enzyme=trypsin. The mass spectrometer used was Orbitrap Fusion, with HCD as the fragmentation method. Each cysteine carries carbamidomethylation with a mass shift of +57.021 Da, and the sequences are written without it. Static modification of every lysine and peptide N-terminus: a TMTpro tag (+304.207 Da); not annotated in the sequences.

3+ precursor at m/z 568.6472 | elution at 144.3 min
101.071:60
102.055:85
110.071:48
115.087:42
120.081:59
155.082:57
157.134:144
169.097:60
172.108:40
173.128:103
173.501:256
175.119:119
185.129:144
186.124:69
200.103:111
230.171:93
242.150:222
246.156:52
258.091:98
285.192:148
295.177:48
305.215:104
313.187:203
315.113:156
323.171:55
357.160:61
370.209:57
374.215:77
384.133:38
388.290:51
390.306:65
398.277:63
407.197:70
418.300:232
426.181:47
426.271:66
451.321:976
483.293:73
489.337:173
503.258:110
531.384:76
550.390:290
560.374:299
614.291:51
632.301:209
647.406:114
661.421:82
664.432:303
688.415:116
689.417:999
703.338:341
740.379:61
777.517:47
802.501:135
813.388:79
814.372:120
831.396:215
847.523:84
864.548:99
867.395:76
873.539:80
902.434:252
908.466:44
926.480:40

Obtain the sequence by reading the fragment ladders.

At charge 3+, a precursor m/z of 568.6472 gives a neutral mass of 1702.920 Da.

y series read C-terminus first; origin at water plus a proton (19.018):
y1 175.119: +156.101 = R
y2 246.156: +71.037 = A
y3 374.215: +128.059 = Q
y4 503.258: +129.043 = E
y5 632.301: +129.043 = E
y6 703.338: +71.037 = A
y7 831.396: +128.058 = Q
y8 902.434: +71.038 = A
Subtract the last y ion from the whole peptide (MH+): 801.49 = unidentified residues

The b ladder begins at 1.007 (a proton) and is read from the N-terminus:
b1 418.300: +417.293 = L/I with the terminal +304.21
b2 489.337: +71.037 = A
b3 560.374: +71.037 = A
b4 689.417: +129.043 = E
b5 802.501: +113.084 = L/I
b6 873.539: +71.038 = A

With a calculated mass of 1702.917 Da, IAAEIAQAEEQAR is the matched peptide. The ladders do not distinguish L from I.

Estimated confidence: 99%
Assigned peaks: 175.119 = y(1)+; 246.156 = y(2)+; 374.215 = y(3)+; 503.258 = y(4)+; 632.301 = y(5)+; 703.338 = y(6)+; 831.396 = y(7)+; 902.434 = y(8)+; 418.300 = b(1)+; 489.337 = b(2)+; 560.374 = b(3)+; 689.417 = b(4)+; 802.501 = b(5)+; 873.539 = b(6)+; 614.291 = y(5)-H2O+; 813.388 = y(7)-H2O+; 814.372 = y(7)-NH3+; 407.197 = y(7)-H2O++; 390.306 = a(1)+; 661.421 = a(4)+; 157.134 = internal IA-CO; 172.108 = internal AQ-CO; 185.129 = internal IA; 200.103 = internal AQ; 313.187 = internal IAQ; 101.071 = immonium Q; 102.055 = immonium E; 305.215 = intact tag